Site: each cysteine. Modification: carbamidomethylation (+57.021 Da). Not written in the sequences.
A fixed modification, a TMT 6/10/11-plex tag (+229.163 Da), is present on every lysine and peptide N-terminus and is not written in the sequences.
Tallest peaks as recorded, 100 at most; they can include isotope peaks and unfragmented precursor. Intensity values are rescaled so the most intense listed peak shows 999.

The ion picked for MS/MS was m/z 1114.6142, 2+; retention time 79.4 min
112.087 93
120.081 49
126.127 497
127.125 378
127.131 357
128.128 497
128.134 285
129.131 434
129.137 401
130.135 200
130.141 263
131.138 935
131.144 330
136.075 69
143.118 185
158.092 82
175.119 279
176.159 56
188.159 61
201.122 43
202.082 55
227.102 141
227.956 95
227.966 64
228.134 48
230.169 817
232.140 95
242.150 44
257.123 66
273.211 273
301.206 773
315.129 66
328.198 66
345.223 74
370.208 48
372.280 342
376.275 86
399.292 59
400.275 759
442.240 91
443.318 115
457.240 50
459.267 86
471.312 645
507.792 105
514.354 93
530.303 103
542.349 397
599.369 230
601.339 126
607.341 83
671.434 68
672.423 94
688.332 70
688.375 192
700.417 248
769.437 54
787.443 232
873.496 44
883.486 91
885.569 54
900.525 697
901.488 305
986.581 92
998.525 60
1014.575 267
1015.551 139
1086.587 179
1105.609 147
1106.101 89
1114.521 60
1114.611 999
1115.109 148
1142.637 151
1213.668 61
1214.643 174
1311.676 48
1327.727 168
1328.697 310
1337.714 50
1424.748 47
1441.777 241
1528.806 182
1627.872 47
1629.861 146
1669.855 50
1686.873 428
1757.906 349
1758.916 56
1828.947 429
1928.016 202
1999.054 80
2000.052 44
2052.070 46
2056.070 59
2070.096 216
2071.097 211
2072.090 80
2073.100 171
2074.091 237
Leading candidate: AVAAGTSNLQADIVSAANLGR
Reliability: 99%
PTMs: only the fixed ones; Calculated mass: 2227.2123 Da; Bond coverage: 20 of 20; Source protein: Rhea, isoform B (rhea, Q9VSL8); Position in protein: 2199-2219; Residues the ladder does not order: none
Assigned peaks: R-NH3 immonium 112.087 | reporter 126.127 | reporter 127.125 | reporter 127.131 | reporter 128.128 | reporter 128.134 | reporter 129.131 | reporter 129.137 | reporter 130.135 | reporter 130.141 | reporter 131.138 | reporter 131.144 | y1-NH3 158.092 | y1 175.119 | internal SN 202.082 | internal NL 228.134 | intact tag 230.169 | y2 232.140 | internal LQ 242.150 | internal AAN 257.123 | a1 273.211 | b1 301.206 | internal QAD 315.129 | y3-NH3 328.198 | y3 345.223 | internal AANL 370.208 | a2 372.280 | b2 400.275 | y4-NH3 442.240 | a3 443.318 | y4 459.267 | b3 471.312 | a4 514.354 | y5 530.303 | b4 542.349 | b5 599.369 | y6 601.339 | a6 672.423 | y7 688.375 | b6 700.417 | b7-H2O 769.437 | b7 787.443 | a8 873.496 | b8-H2O 883.486 | y9 900.525 | b8 901.488 | a9 986.581 | y10-NH3 998.525 | b9 1014.575 | y10 1015.551 | y11 1086.587 | p-H2O 2+ 1105.609 | p 2+ 1114.611 | p 2+ isotope 1115.109 | b10 1142.637 | b11 1213.668 | y12 1214.643 | b12-NH3 1311.676 | y13 1327.727 | b12 1328.697 | b13-NH3 1424.748 | b13 1441.777 | y15 1528.806 | b15 1627.872 | y16 1629.861 | y17-NH3 1669.855 | y17 1686.873 | y18 1757.906 | y18 isotope 1758.916 | y19 1828.947 | y20 1928.016

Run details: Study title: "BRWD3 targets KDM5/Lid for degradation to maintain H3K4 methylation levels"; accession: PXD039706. The origin of the sample is Drosophila melanogaster. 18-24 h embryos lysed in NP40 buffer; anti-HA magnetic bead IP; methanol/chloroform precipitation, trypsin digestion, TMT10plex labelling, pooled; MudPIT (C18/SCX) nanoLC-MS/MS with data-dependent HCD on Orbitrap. Digestion enzyme: trypsin. Note that the data were acquired on Orbitrap Fusion with HCD fragmentation.